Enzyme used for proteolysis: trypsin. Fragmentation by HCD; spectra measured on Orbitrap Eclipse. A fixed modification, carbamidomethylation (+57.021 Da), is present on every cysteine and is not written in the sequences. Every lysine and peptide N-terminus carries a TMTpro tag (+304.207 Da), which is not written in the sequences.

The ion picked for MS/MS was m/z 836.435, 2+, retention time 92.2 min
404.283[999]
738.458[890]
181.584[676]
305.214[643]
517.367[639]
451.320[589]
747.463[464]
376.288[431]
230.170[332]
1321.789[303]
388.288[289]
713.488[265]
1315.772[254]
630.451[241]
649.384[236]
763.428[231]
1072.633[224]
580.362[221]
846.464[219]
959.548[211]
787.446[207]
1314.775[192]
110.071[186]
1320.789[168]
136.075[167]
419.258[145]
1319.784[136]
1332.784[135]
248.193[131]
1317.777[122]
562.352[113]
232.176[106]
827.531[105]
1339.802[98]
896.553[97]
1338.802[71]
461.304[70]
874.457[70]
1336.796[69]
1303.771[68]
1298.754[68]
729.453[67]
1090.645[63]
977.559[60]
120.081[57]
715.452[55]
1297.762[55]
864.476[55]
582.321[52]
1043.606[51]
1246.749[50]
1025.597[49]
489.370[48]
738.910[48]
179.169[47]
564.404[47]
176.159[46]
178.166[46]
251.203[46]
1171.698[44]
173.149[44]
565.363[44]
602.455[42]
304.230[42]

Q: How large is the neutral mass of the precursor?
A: Neutral mass = 2 × (m/z − 1.00728) = 1670.855 Da.

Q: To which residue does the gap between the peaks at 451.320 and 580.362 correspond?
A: The residue matching the gap of 129.042 is glutamate (E), residue mass 129.043.

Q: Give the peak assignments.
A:
305.214,whole tag
376.288,a1+
404.283,b1+
451.320,y1+
489.370,a2+
517.367,b2+
562.352,y2-H2O+
580.362,y2+
602.455,a3+
630.451,b3+
649.384,y3-H3PO4+
713.488,b4-H3PO4+
763.428,y4-H3PO4+
787.446,prec-H3PO4++
827.531,b5-H3PO4+

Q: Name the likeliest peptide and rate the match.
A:
1) VILT[Phospho]NS[Phospho]EK: very strong, 99%